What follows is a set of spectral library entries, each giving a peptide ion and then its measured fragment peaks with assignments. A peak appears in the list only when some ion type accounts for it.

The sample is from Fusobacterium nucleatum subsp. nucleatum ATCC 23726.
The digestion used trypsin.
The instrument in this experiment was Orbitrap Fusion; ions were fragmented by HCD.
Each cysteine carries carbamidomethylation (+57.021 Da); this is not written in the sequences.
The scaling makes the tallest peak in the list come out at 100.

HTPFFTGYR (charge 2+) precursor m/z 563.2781
110.071   74 "imm H"
120.081   7 "imm F"
131.082   2 "int(TG-28)"
136.076   16 "imm Y"
158.093   5 "y1-17"
159.077   3 "int(TG)"
175.119   17 "y1"
211.119   20 "a2"
217.134   8 "int(PF-28)"
221.104   4 "b2-18"
239.114   50 "b2"
245.129   10 "int(PF)"
321.157   3 "y2-17"
378.179   4 "y3-17"
392.198   5 "int(PFF)"
395.204   3 "y3"
444.225   2 "y7^2"
479.226   5 "y4-17"
493.245   2 "int(TPFF)"
496.252   6 "y4"
550.267   2 "int(PFFTG)"
554.273   13 "precursor-18^2"
626.295   3 "y5-17"
643.321   12 "y5"
790.390   14 "y6"
869.432   3 "y7-18"
870.418   6 "y7-17"
887.443   100 "y7"
988.490   8 "y8"
Probability correct: 99%

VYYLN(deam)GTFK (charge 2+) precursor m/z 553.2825
120.081   11 "imm F"
129.102   33 "y1-18"
130.086   7 "y1-17"
136.076   100 "imm Y"
147.113   16 "y1"
235.145   51 "a2"
256.094   6 "int(N(deam)GT-18)"
263.140   18 "b2"
274.104   7 "int(N(deam)GT)"
276.172   3 "y2-18"
277.155   5 "y2-17"
294.182   16 "y2"
299.140   8 "int(YY-28)"
327.134   3 "int(YY)"
378.203   4 "y3-17"
395.229   6 "y3"
421.173   2 "int(N(deam)GTF)"
434.241   5 "y4-18"
452.251   20 "y4"
549.269   10 "y5-18"
550.253   4 "y5-17"
567.279   46 "y5"
662.351   3 "y6-18"
680.363   21 "y6"
825.415   6 "y7-18"
843.426   21 "y7"
1006.491   6 "y8"
Probability correct: 99%

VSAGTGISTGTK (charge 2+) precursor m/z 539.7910
129.102   100 "y1-18"
130.086   44 "y1-17"
147.113   84 "y1"
159.113   29 "a2"
169.098   20 "b2-18"
187.108   20 "b2"
198.088   7 "int(SAG-18)"
216.098   9 "int(SAG)"
230.114   8 "int(AGT)"
240.135   19 "b3-18"
258.146   41 "b3"
287.136   6 "int(AGTG)"
305.183   12 "y3"
402.219   15 "y9-18^2"
406.232   16 "y4"
493.265   29 "y5"
606.350   7 "y6"
663.365   38 "y7"
803.429   9 "y9-18"
821.442   40 "y9"
892.479   32 "y10"
961.498   8 "y11-18"
979.508   27 "y11"
Probability correct: 99%

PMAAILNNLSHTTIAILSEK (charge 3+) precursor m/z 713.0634
173.092   20 "y3-18^2"
201.106   100 "a2"
229.101   70 "b2"
258.145   33 "y2-18"
276.156   31 "y2"
300.138   56 "b3"
363.188   53 "y3"
371.175   46 "b4"
476.272   30 "y4"
484.257   34 "b5"
660.394   20 "y6"
975.572   23 "y9"
1112.632   19 "y10"
1199.659   24 "y11"
Probability correct: 99%

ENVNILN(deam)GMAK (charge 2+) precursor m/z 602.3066
129.102   55 "y1-18"
130.086   24 "y1-17"
147.113   53 "y1"
200.140   42 "y2-18"
201.124   9 "y2-17"
216.098   14 "a2"
218.150   84 "y2"
226.083   71 "b2-18"
227.067   10 "b2-17"
244.093   73 "b2"
286.140   21 "int(LN(deam)G)"
304.097   18 "int(N(deam)GM)"
325.151   34 "b3-18"
327.203   7 "int(VNI)"
328.165   9 "int(NVN)"
341.219   12 "int(NIL)"
343.162   9 "b3"
349.191   15 "y3"
375.134   19 "int(N(deam)GMA)"
389.185   7 "y4-17"
406.213   83 "y4"
417.181   6 "int(LN(deam)GM)"
439.194   13 "b4-18"
521.240   55 "y5"
552.280   11 "b5-18"
634.324   100 "y6"
747.408   39 "y7"
844.425   11 "y8-17"
861.451   58 "y8"
960.519   18 "y9"
Probability correct: 99%